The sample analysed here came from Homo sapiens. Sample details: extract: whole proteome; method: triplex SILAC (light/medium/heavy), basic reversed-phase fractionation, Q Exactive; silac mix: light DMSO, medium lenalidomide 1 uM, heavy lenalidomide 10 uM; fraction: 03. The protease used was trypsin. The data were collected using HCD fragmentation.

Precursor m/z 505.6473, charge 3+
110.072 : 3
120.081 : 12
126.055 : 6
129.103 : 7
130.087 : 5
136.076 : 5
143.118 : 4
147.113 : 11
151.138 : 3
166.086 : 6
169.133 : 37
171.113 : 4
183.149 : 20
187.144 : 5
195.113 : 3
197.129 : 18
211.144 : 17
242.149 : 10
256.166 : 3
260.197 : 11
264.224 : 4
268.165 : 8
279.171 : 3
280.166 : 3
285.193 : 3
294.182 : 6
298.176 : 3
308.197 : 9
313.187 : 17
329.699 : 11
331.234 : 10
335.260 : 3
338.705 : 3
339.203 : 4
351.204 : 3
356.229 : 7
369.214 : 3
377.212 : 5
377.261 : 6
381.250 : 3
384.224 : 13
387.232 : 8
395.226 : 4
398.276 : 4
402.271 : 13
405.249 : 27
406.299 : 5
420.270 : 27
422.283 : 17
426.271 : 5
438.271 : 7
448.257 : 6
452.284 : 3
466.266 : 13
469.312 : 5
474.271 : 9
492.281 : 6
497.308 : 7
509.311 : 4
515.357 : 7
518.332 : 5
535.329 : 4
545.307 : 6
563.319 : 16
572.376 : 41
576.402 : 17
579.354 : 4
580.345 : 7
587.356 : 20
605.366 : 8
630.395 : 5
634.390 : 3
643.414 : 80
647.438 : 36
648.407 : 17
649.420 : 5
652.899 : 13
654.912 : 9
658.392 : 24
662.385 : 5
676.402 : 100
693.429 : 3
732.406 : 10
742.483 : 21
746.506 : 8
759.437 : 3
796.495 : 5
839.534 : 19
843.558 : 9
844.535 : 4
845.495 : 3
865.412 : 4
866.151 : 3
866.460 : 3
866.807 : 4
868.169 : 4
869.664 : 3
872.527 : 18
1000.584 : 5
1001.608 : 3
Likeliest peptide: LPPPLSAPVAGLAALK (strong)
Mods: none; Molecular formula: C72H123N17O18; Monoisotopic mass: 1513.9232 Da; Backbone bonds with an ion: 14 of 15; Measured neutral mass: 1513.920 Da; Stretches of unproven order: L1-P2
Fragment assignments:
ion	m/z
y(1)-18	129.103
y(1)-17	130.087
int VA-28	143.118
y(1)	147.113
int PV-28	169.133
int VA	171.113
a(2)	183.149
int PP	195.113
int PV	197.129
b(2)	211.144
int AGL	242.149
int LAA	256.166
y(2)	260.197
int APV	268.165
int PLS-18	280.166
int PLS	298.176
b(3)	308.197
int AGLA	313.187
y(3)	331.234
int APVA	339.203
int PLSA	369.214
int PPLS	395.226
y(4)	402.271
b(4)	405.249
y(9)(2+)	420.270
int PVAGL	438.271
int PPLSA	466.266
int PPPLS	492.281
int PVAGLA	509.311
y(5)	515.357
b(5)	518.332
int PPPLSA	563.319
y(6)	572.376
b(6)-18	587.356
b(6)	605.366
y(7)	643.414
a(7)	648.407
y(14)(2+)	652.899
b(7)-18	658.392
b(7)	676.402
y(8)	742.483
y(9)	839.534
a(9)	844.535
b(9)	872.527
b(11)	1000.584